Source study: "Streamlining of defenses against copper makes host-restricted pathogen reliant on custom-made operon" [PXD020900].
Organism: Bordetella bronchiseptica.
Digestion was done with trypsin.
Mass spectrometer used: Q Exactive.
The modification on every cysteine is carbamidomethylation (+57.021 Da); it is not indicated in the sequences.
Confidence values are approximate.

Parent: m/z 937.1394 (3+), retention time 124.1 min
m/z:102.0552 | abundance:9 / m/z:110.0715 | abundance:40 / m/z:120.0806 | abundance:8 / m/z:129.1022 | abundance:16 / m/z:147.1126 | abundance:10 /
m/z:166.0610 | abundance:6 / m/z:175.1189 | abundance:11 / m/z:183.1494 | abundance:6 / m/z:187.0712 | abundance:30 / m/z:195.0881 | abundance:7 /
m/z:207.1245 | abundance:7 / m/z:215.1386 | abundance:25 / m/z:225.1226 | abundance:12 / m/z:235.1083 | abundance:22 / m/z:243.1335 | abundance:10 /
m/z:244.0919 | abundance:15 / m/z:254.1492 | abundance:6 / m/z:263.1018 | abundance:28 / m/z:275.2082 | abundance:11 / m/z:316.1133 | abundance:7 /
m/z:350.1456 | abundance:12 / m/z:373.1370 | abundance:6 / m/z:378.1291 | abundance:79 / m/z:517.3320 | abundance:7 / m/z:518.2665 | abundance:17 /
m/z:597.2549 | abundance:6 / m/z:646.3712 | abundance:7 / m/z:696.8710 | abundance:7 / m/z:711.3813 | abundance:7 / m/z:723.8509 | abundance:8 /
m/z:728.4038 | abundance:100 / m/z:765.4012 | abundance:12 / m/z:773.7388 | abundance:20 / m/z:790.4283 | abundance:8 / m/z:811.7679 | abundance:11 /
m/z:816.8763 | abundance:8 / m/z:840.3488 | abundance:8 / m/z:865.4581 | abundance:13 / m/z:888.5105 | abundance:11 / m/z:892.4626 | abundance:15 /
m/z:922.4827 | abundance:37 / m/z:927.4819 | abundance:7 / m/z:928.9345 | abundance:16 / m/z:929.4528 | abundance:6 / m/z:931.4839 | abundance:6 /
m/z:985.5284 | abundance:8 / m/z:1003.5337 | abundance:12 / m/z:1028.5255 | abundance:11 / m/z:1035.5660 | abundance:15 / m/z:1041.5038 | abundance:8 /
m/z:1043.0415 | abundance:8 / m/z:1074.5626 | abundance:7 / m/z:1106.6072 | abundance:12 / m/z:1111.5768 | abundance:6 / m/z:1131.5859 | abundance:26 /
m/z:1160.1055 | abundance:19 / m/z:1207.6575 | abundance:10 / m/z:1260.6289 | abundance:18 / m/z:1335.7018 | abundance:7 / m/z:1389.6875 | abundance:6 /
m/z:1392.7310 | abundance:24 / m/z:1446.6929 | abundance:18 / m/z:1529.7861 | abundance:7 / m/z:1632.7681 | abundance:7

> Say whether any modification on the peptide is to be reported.
No modification to report.

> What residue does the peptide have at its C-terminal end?
That is arginine (R).

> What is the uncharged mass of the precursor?
M = (m/z − 1.00728) × 3 = 2808.396 Da.

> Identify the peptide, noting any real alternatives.
- DFDLPHDKVNVHGGATALGHPIGASGAR - 99%

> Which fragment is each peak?
imm H 110.0715, imm F 120.0806, y1 175.1189, HG internal 195.0881, a2 235.1083, b2 263.1018, PHD internal 350.1456, b3 378.1291, y6 518.2665, y16^2 696.8710, y8-17 711.3813, y8 728.4038, y17^2 765.4012, b7 840.3488, y9 865.4581, y10 922.4827, y21^2 985.5284, y11 1035.5660, b20^2 1041.5038, y22^2 1043.0415, y12 1106.6072, y23^2 1111.5768, y24^2 1160.1055, y13 1207.6575, y15 1335.7018, y16 1392.7310, y17 1529.7861

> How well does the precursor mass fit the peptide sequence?
The theoretical value, m/z 937.1425, yields a relative error of -3.3 ppm.

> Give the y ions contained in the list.
y1, y6, y8, y9, y10, y11, y12, y13, y15, y16, y17, y21, y22, y23 and y24.

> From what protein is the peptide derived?
Acetyl-CoA C-acyltransferase (L490_4778, A0ABR4RIR6), residues 330 to 357.

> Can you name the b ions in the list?
b2, b3, b7 and b20.